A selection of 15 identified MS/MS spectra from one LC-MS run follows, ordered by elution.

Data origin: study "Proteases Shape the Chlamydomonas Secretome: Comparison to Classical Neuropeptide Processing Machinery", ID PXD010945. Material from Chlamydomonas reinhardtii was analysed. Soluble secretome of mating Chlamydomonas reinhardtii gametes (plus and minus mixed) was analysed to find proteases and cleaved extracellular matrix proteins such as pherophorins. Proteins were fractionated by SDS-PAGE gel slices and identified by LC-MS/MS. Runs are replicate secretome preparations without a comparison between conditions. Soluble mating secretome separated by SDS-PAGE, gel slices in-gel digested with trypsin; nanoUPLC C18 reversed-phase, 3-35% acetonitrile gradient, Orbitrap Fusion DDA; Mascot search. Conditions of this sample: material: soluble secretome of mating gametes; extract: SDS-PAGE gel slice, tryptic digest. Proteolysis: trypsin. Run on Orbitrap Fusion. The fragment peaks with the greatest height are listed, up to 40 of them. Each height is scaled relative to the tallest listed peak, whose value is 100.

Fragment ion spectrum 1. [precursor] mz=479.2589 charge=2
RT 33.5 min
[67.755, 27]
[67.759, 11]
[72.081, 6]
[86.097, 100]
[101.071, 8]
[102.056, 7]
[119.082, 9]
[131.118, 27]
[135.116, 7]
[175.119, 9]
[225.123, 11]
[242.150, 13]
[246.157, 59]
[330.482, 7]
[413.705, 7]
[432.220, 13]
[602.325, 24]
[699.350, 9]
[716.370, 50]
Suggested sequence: LQNGIADAR 99%
PTMs: none
From protein: Flagellar associated protein (CHLRE_16g668150v5, A0A2K3CUF3)
Position in protein: 182-190
Taxon: Chlamydomonas reinhardtii
Peak identities:
[67.755, 27] [n/a]
[67.759, 11] [n/a]
[72.081, 6] [n/a]
[86.097, 100] [imm L/I]
[101.071, 8] [imm Q]
[102.056, 7] [n/a]
[119.082, 9] [n/a]
[131.118, 27] [n/a]
[135.116, 7] [n/a]
[175.119, 9] [y1]
[225.123, 11] [b2-NH3]
[242.150, 13] [b2]
[246.157, 59] [y2]
[330.482, 7] [n/a]
[413.705, 7] [n/a]
[432.220, 13] [y4]
[602.325, 24] [y6]
[699.350, 9] [y7-NH3]
[716.370, 50] [y7]

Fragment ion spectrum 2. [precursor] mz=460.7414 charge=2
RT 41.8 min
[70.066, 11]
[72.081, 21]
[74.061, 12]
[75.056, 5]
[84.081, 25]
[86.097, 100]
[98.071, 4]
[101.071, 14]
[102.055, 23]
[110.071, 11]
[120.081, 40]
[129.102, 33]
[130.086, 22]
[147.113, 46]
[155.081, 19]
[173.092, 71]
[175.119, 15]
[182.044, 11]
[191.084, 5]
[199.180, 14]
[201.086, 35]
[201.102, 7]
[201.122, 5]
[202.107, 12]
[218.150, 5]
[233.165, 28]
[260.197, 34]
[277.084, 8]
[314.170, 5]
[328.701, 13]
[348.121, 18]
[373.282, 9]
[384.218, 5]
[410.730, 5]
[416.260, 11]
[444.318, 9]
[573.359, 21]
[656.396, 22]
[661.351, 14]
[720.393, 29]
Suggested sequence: AEM[+15.9949]EAILK 99%
PTMs: oxidation on M3
Peak identities:
[70.066, 11] [n/a]
[72.081, 21] [n/a]
[74.061, 12] [n/a]
[75.056, 5] [n/a]
[84.081, 25] [imm K-NH3]
[86.097, 100] [imm L/I]
[98.071, 4] [n/a]
[101.071, 14] [n/a]
[102.055, 23] [imm E]
[110.071, 11] [n/a]
[120.081, 40] [n/a]
[129.102, 33] [y1-H2O]
[130.086, 22] [y1-NH3]
[147.113, 46] [y1]
[155.081, 19] [n/a]
[173.092, 71] [a2]
[175.119, 15] [n/a]
[182.044, 11] [n/a]
[191.084, 5] [n/a]
[199.180, 14] [n/a]
[201.086, 35] [b2]
[201.102, 7] [n/a]
[201.122, 5] [n/a]
[202.107, 12] [n/a]
[218.150, 5] [n/a]
[233.165, 28] [n/a]
[260.197, 34] [y2]
[277.084, 8] [int EM[+15.9949]]
[314.170, 5] [int EAI]
[328.701, 13] [n/a]
[348.121, 18] [b3]
[373.282, 9] [y3]
[384.218, 5] [n/a]
[410.730, 5] [n/a]
[416.260, 11] [n/a]
[444.318, 9] [y4]
[573.359, 21] [y5]
[656.396, 22] [y6-CH4SO]
[661.351, 14] [n/a]
[720.393, 29] [y6]

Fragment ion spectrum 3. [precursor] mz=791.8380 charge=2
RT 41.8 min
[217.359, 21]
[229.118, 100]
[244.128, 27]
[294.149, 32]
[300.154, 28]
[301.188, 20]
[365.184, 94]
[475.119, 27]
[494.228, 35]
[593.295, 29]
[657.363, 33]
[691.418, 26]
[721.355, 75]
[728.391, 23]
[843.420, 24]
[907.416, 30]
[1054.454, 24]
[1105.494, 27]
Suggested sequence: IDANDM[+15.9949]DAGAVEAM[+15.9949]K 99%
PTMs: oxidation on M6 and oxidation on M14
From protein: tRNA (guanine(26)-N(2))-dimethyltransferase (CHLRE_10g422000v5, A0A2K3D992)
Position in protein: 124-138
Taxon: Chlamydomonas reinhardtii
Peak identities:
[217.359, 21] [n/a]
[229.118, 100] [b2]
[244.128, 27] [n/a]
[294.149, 32] [y2]
[300.154, 28] [b3]
[301.188, 20] [y3-CH4SO]
[365.184, 94] [y3]
[475.119, 27] [n/a]
[494.228, 35] [y4]
[593.295, 29] [y5]
[657.363, 33] [n/a]
[691.418, 26] [n/a]
[721.355, 75] [y7]
[728.391, 23] [y8-CH4SO]
[843.420, 24] [y9-CH4SO]
[907.416, 30] [y9]
[1054.454, 24] [y10]
[1105.494, 27] [n/a]

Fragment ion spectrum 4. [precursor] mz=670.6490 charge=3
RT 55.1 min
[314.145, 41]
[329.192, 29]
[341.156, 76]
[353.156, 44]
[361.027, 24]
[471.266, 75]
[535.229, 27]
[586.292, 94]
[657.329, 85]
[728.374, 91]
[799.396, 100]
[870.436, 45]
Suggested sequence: GGGAAAAGANGAEGGAAAAADAAGPR 90%
PTMs: none
From protein: Enhancer of mRNA-decapping protein 4 C-terminal domain-containing protein (CHLRE_12g553100v5, A0A2K3D603)
Position in protein: 377-402
Taxon: Chlamydomonas reinhardtii
Peak identities:
[314.145, 41] [b5]
[329.192, 29] [y3]
[341.156, 76] [n/a]
[353.156, 44] [n/a]
[361.027, 24] [n/a]
[471.266, 75] [y5]
[535.229, 27] [n/a]
[586.292, 94] [y6]
[657.329, 85] [y7]
[728.374, 91] [n/a]
[799.396, 100] [y9]
[870.436, 45] [y10]

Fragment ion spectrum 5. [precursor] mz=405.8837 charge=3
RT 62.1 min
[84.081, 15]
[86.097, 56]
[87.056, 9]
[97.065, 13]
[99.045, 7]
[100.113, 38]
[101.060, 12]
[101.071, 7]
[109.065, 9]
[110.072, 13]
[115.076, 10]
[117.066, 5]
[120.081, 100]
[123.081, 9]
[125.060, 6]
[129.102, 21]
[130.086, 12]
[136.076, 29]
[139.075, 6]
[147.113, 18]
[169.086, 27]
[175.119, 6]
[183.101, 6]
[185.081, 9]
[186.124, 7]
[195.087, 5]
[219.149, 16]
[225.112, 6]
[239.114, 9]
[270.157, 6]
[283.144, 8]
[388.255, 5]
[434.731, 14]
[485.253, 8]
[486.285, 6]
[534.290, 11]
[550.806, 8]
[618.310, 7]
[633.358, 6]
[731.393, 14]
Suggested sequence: FVTHIDDGAIK 99%
PTMs: none
From protein: Methyltransferase type 11 domain-containing protein (CHLRE_06g278236v5, A0A2K3DPB0)
Position in protein: 77-87
Taxon: Chlamydomonas reinhardtii
Peak identities:
[84.081, 15] [imm K-NH3]
[86.097, 56] [imm L/I]
[87.056, 9] [n/a]
[97.065, 13] [n/a]
[99.045, 7] [n/a]
[100.113, 38] [n/a]
[101.060, 12] [n/a]
[101.071, 7] [n/a]
[109.065, 9] [n/a]
[110.072, 13] [imm H]
[115.076, 10] [n/a]
[117.066, 5] [n/a]
[120.081, 100] [imm F]
[123.081, 9] [n/a]
[125.060, 6] [n/a]
[129.102, 21] [y1-H2O]
[130.086, 12] [y1-NH3]
[136.076, 29] [n/a]
[139.075, 6] [n/a]
[147.113, 18] [y1]
[169.086, 27] [n/a]
[175.119, 6] [n/a]
[183.101, 6] [n/a]
[185.081, 9] [n/a]
[186.124, 7] [n/a]
[195.087, 5] [n/a]
[219.149, 16] [a2]
[225.112, 6] [n/a]
[239.114, 9] [int TH]
[270.157, 6] [n/a]
[283.144, 8] [n/a]
[388.255, 5] [y4]
[434.731, 14] [y8²⁺]
[485.253, 8] [b4]
[486.285, 6] [n/a]
[534.290, 11] [n/a]
[550.806, 8] [n/a]
[618.310, 7] [y6]
[633.358, 6] [n/a]
[731.393, 14] [y7]

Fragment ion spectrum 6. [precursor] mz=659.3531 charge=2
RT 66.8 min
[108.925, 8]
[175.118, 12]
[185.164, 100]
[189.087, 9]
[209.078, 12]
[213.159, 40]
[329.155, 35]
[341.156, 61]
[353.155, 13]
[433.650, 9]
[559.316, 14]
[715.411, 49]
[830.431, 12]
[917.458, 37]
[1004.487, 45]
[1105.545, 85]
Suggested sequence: VITSSDGVEAAIR 99%
PTMs: none
From protein: ADP-ribosylglycohydrolase (CHLRE_11g477950v5, A0A2K3D8I0)
Position in protein: 197-209
Taxon: Chlamydomonas reinhardtii
Peak identities:
[108.925, 8] [n/a]
[175.118, 12] [y1]
[185.164, 100] [a2]
[189.087, 9] [int TS]
[209.078, 12] [n/a]
[213.159, 40] [b2]
[329.155, 35] [n/a]
[341.156, 61] [n/a]
[353.155, 13] [n/a]
[433.650, 9] [n/a]
[559.316, 14] [y5]
[715.411, 49] [y7]
[830.431, 12] [y8]
[917.458, 37] [y9]
[1004.487, 45] [y10]
[1105.545, 85] [y11]

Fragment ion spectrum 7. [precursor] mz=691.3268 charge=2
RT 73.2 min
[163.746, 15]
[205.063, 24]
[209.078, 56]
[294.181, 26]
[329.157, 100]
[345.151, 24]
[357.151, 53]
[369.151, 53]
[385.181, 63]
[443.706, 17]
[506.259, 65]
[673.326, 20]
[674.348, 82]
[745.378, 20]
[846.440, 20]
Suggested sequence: M[+15.9949]GAM[+15.9949]LTAPAPDFK 99%
PTMs: oxidation on M1 and oxidation on M4
From protein: Histidine-containing phosphotransfer protein (CHLRE_01g040450v5, A8HMI1)
Position in protein: 62-74
Taxon: Chlamydomonas reinhardtii
Peak identities:
[163.746, 15] [n/a]
[205.063, 24] [b2]
[209.078, 56] [n/a]
[294.181, 26] [y2]
[329.157, 100] [n/a]
[345.151, 24] [n/a]
[357.151, 53] [n/a]
[369.151, 53] [n/a]
[385.181, 63] [n/a]
[443.706, 17] [n/a]
[506.259, 65] [y4]
[673.326, 20] [n/a]
[674.348, 82] [y6]
[745.378, 20] [y7]
[846.440, 20] [y8]

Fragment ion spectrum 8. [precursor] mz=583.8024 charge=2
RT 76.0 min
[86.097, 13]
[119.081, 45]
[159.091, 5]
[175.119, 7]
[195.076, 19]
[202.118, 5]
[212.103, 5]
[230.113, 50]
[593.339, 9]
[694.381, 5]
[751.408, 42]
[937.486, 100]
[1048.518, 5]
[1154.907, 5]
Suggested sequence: TQWGTYAIAR 99%
PTMs: none
From protein: Probable glutamyl endopeptidase, chloroplastic (CHLRE_07g313122v5, A0A2K3DII0)
Position in protein: 565-574
Taxon: Chlamydomonas reinhardtii
Peak identities:
[86.097, 13] [imm L/I]
[119.081, 45] [n/a]
[159.091, 5] [imm W]
[175.119, 7] [y1]
[195.076, 19] [n/a]
[202.118, 5] [a2]
[212.103, 5] [b2-H2O]
[230.113, 50] [b2]
[593.339, 9] [y5]
[694.381, 5] [y6]
[751.408, 42] [y7]
[937.486, 100] [y8]
[1048.518, 5] [y9-NH3]
[1154.907, 5] [n/a]

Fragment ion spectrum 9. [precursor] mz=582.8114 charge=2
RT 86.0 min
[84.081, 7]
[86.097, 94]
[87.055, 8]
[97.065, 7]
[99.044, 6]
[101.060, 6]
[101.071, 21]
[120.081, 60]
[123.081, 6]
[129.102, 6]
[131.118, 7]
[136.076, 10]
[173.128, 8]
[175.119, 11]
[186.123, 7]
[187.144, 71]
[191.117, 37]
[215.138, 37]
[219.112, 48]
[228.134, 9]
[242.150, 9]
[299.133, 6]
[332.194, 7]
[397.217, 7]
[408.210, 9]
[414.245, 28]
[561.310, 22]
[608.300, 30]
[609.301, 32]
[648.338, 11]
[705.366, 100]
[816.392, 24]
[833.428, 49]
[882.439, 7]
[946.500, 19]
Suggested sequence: FALQGSFPAAR 99%
PTMs: none
From protein: Uncharacterized protein (CHLRE_06g288800v5, A0A2K3DQ54)
Position in protein: 273-283
Taxon: Chlamydomonas reinhardtii
Peak identities:
[84.081, 7] [n/a]
[86.097, 94] [imm L/I]
[87.055, 8] [n/a]
[97.065, 7] [n/a]
[99.044, 6] [n/a]
[101.060, 6] [n/a]
[101.071, 21] [imm Q]
[120.081, 60] [imm F]
[123.081, 6] [n/a]
[129.102, 6] [n/a]
[131.118, 7] [n/a]
[136.076, 10] [n/a]
[173.128, 8] [n/a]
[175.119, 11] [y1]
[186.123, 7] [n/a]
[187.144, 71] [n/a]
[191.117, 37] [a2]
[215.138, 37] [n/a]
[219.112, 48] [b2]
[228.134, 9] [n/a]
[242.150, 9] [int LQ]
[299.133, 6] [n/a]
[332.194, 7] [b3]
[397.217, 7] [y4-NH3]
[408.210, 9] [y8-H2O²⁺]
[414.245, 28] [y4]
[561.310, 22] [y5]
[608.300, 30] [n/a]
[609.301, 32] [n/a]
[648.338, 11] [y6]
[705.366, 100] [y7]
[816.392, 24] [y8-NH3]
[833.428, 49] [y8]
[882.439, 7] [n/a]
[946.500, 19] [y9]

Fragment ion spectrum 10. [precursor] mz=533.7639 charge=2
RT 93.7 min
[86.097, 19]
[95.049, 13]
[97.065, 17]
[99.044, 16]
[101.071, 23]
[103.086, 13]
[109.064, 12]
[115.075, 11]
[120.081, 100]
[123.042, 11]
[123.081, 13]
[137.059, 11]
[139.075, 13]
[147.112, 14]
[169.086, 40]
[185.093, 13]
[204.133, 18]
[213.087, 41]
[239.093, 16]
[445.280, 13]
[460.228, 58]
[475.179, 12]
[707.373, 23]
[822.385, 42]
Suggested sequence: FPDFDLQGK 99%
PTMs: none
From protein: Uncharacterized protein (CHLRE_01g004000v5, A0A2K3E4X3)
Position in protein: 37-45
Taxon: Chlamydomonas reinhardtii
Peak identities:
[86.097, 19] [imm L/I]
[95.049, 13] [n/a]
[97.065, 17] [n/a]
[99.044, 16] [n/a]
[101.071, 23] [imm Q]
[103.086, 13] [n/a]
[109.064, 12] [n/a]
[115.075, 11] [n/a]
[120.081, 100] [imm F]
[123.042, 11] [n/a]
[123.081, 13] [n/a]
[137.059, 11] [n/a]
[139.075, 13] [n/a]
[147.112, 14] [y1]
[169.086, 40] [n/a]
[185.093, 13] [int PD-CO]
[204.133, 18] [y2]
[213.087, 41] [int PD]
[239.093, 16] [n/a]
[445.280, 13] [y4]
[460.228, 58] [y8²⁺]
[475.179, 12] [int PDFD]
[707.373, 23] [y6]
[822.385, 42] [y7]

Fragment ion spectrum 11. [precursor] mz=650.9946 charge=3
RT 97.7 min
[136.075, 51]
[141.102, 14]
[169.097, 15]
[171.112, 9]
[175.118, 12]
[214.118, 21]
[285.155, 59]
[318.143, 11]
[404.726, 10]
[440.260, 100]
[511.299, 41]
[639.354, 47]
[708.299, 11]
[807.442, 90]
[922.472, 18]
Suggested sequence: VNAVYATYFDPAQAPPAR 90%
PTMs: none
From protein: Uncharacterized protein (CHLRE_16g669650v5, A0A2K3CUA7)
Position in protein: 130-147
Taxon: Chlamydomonas reinhardtii
Peak identities:
[136.075, 51] [imm Y]
[141.102, 14] [int PA-CO]
[169.097, 15] [int PA]
[171.112, 9] [int AV]
[175.118, 12] [y1]
[214.118, 21] [b2]
[285.155, 59] [b3]
[318.143, 11] [n/a]
[404.726, 10] [n/a]
[440.260, 100] [y4]
[511.299, 41] [y5]
[639.354, 47] [y6]
[708.299, 11] [n/a]
[807.442, 90] [y8]
[922.472, 18] [y9]

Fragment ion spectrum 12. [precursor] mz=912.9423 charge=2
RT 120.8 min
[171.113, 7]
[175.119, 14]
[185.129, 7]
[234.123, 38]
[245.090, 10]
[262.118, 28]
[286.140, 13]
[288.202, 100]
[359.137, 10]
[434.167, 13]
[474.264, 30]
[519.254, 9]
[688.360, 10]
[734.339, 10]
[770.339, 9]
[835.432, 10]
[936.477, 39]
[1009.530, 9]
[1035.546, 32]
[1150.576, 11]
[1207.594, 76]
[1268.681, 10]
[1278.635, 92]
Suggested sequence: NFDGLAGDVTFVDADIR 99%
PTMs: none
From protein: Flavanone 4-reductase (CHLRE_13g569350v5, A0A2K3CZN9)
Position in protein: 62-78
Taxon: Chlamydomonas reinhardtii
Peak identities:
[171.113, 7] [int GL]
[175.119, 14] [y1]
[185.129, 7] [int LA]
[234.123, 38] [a2]
[245.090, 10] [b2-NH3]
[262.118, 28] [b2]
[286.140, 13] [int DGL]
[288.202, 100] [y2]
[359.137, 10] [b3-H2O]
[434.167, 13] [b4]
[474.264, 30] [y4]
[519.254, 9] [n/a]
[688.360, 10] [y6]
[734.339, 10] [n/a]
[770.339, 9] [n/a]
[835.432, 10] [y7]
[936.477, 39] [y8]
[1009.530, 9] [n/a]
[1035.546, 32] [y9]
[1150.576, 11] [y10]
[1207.594, 76] [y11]
[1268.681, 10] [n/a]
[1278.635, 92] [y12]

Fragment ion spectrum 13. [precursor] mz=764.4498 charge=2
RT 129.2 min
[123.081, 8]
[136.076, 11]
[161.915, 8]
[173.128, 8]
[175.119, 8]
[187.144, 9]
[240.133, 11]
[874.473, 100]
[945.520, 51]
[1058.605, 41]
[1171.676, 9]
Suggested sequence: GSIVLLAPGVEFAVR 90%
PTMs: none
From protein: Mannose-6-phosphate isomerase (CHLRE_02g147650v5, A0A2K3E3M9)
Position in protein: 394-408
Taxon: Chlamydomonas reinhardtii
Peak identities:
[123.081, 8] [n/a]
[136.076, 11] [n/a]
[161.915, 8] [n/a]
[173.128, 8] [n/a]
[175.119, 8] [y1]
[187.144, 9] [n/a]
[240.133, 11] [b3-H2O]
[874.473, 100] [y8]
[945.520, 51] [y9]
[1058.605, 41] [y10]
[1171.676, 9] [y11]

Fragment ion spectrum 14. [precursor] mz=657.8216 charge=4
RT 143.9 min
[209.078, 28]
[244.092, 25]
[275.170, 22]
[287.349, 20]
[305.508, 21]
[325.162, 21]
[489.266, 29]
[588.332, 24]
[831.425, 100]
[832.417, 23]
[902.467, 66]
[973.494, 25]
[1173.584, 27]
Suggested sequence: ATVEAVGDVAEAAGDVAEAAGDAVVDGAK 90%
PTMs: none
From protein: Uncharacterized protein (CHLRE_14g632350v5, A0A2K3CYS9)
Position in protein: 260-288
Taxon: Chlamydomonas reinhardtii
Peak identities:
[209.078, 28] [n/a]
[244.092, 25] [int AGD]
[275.170, 22] [y3]
[287.349, 20] [n/a]
[305.508, 21] [n/a]
[325.162, 21] [n/a]
[489.266, 29] [y5]
[588.332, 24] [y6]
[831.425, 100] [y9]
[832.417, 23] [n/a]
[902.467, 66] [y10]
[973.494, 25] [y11]
[1173.584, 27] [y13]

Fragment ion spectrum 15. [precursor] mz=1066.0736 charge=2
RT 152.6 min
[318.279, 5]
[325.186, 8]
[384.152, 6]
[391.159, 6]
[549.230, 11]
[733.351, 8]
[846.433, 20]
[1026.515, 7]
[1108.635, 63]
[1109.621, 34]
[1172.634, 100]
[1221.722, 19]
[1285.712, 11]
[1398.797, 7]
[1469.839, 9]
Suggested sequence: GDAFSAIALLPAVGVAM[+15.9949]EAALK 90%
PTMs: oxidation on M17
From protein: Serpin domain-containing protein (CHLRE_16g679550v5, A0A2K3CV60)
Position in protein: 243-264
Taxon: Chlamydomonas reinhardtii
Peak identities:
[318.279, 5] [n/a]
[325.186, 8] [int PAVG]
[384.152, 6] [n/a]
[391.159, 6] [b4]
[549.230, 11] [b6]
[733.351, 8] [b8]
[846.433, 20] [b9]
[1026.515, 7] [n/a]
[1108.635, 63] [y12-CH4SO]
[1109.621, 34] [n/a]
[1172.634, 100] [y12]
[1221.722, 19] [y13-CH4SO]
[1285.712, 11] [y13]
[1398.797, 7] [y14]
[1469.839, 9] [y15]